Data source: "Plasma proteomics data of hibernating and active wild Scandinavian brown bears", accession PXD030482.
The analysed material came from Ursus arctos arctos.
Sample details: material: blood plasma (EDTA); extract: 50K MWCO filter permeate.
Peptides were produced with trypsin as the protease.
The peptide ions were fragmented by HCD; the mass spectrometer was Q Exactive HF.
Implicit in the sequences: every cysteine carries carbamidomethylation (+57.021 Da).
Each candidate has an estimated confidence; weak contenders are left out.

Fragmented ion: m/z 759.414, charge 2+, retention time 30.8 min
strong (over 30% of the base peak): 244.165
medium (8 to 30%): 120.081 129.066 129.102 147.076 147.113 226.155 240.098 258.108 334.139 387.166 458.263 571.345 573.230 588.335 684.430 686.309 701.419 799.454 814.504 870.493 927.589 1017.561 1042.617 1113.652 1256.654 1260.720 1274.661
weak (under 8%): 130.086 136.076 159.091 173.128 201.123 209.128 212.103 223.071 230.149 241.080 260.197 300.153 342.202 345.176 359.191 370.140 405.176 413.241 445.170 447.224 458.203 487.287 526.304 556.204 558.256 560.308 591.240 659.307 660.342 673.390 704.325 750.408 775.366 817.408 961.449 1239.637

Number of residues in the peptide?
A total of 13 residues.

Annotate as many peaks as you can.
147.113 y1+ +K, 244.165 y2+ +P, 359.191 y3+ +D, 487.287 y4+ +K, 588.335 y5+ +T, 701.419 y6+ +L, 814.504 y7+ +L, 927.589 y8+ +L, 1042.617 y9+ +D, 1113.652 y10+ +A, 1260.720 y11+ +F, 258.108 b2+ +EQ, 405.176 b3+ +F, 591.240 b5+ +AD, 704.325 b6+ +L, 817.408 b7+ +L, 1274.661 b11+, 129.102 y1-H2O+, 130.086 y1-NH3+, 226.155 y2-H2O+, 240.098 b2-H2O+, 241.080 b2-NH3+, 387.166 b3-H2O+, 458.203 b4-H2O+, 573.230 b5-H2O+, 686.309 b6-H2O+, 1256.654 b11-H2O+, 750.408 prec-H2O++, 230.149 internal TK, 300.153 internal ADL, 334.139 internal FAD, 342.202 internal DLL, 345.176 internal TKD, 413.241 internal ADLL, 447.224 internal FADL, 458.263 internal LTKD, 120.081 Imm-F

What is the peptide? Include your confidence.
1) EQFADLLLTKDPK - 99%

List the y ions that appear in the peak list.
y1, y2, y3, y4, y5, y6, y7, y8, y9, y10 and y11.

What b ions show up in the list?
b2, b3, b5, b6, b7 and b11.

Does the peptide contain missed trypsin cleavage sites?
No cut occurred after K10, so the count is 1.